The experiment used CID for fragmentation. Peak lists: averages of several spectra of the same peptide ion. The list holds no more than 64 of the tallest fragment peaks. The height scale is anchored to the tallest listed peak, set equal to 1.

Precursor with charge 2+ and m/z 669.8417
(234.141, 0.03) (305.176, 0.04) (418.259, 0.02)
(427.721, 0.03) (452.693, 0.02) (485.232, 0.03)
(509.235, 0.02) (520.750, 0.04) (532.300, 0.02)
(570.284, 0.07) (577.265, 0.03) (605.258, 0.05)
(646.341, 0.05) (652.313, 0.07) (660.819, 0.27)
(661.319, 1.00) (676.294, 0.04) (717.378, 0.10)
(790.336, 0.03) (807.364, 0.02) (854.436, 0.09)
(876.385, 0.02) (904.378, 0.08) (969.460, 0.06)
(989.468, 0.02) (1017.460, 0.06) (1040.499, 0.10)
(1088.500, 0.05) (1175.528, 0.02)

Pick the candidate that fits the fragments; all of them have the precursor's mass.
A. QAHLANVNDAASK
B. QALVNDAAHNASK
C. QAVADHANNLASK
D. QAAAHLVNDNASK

C, that is, QAVADHANNLASK.

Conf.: 0.99
Assigned peaks:
661.319: precursor-NH3++
660.819: precursor-H2O++
717.378: y7
1040.499: y10
854.436: y8
904.378: b9-NH3
570.284: y11++
969.460: y9
1017.460: b10-NH3
1088.500: b11-NH3
646.341: y6
605.258: b6-NH3
305.176: y3
520.750: y10++
676.294: b7-NH3
485.232: b5
790.336: b8-NH3
234.141: y2
427.721: y8++
452.693: b9-NH3++
807.364: b8
509.235: b10-NH3++
418.259: y4
532.300: y5
1175.528: b12-NH3